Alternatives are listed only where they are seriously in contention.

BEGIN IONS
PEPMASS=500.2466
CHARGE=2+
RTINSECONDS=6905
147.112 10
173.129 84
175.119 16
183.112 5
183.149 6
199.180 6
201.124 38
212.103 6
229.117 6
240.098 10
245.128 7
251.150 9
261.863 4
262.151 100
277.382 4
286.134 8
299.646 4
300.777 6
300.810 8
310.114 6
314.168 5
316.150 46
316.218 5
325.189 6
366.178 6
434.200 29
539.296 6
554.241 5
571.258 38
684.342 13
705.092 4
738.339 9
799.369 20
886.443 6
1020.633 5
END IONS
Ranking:
  SLDLHGDSR (near certain, 99%)
Mods: none
Mass error: +0.5 ppm
Backbone bonds with an ion: 6 of 8
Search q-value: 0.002
Observed mass: 998.479 Da
Cleavage: one end was not made by the enzyme
Stretches of unproven order: S1-L2, G6-D7
Explained peaks:
* 173.129 = a2
* 175.119 = y1
* 183.112 = b2-H2O
* 201.124 = b2
* 229.117 = LD internal
* 245.128 = y2-NH3
* 251.150 = LH internal
* 262.151 = y2
* 286.134 = y5(2+)
* 310.114 = HGD internal
* 316.150 = b3
* 366.178 = DLH internal
* 434.200 = y4
* 571.258 = y5
* 684.342 = y6
* 738.339 = b7
* 799.369 = y7

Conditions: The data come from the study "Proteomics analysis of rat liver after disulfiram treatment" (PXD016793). Biological source: Rattus norvegicus. Sample conditions: strain: Sprague-Dawley; material: liver; treatment: disulfiram; dose: 100 mg/kg body weight; medium: standard diet; time: 12 weeks. Digestion was done with trypsin. Acquired on Q Exactive with HCD.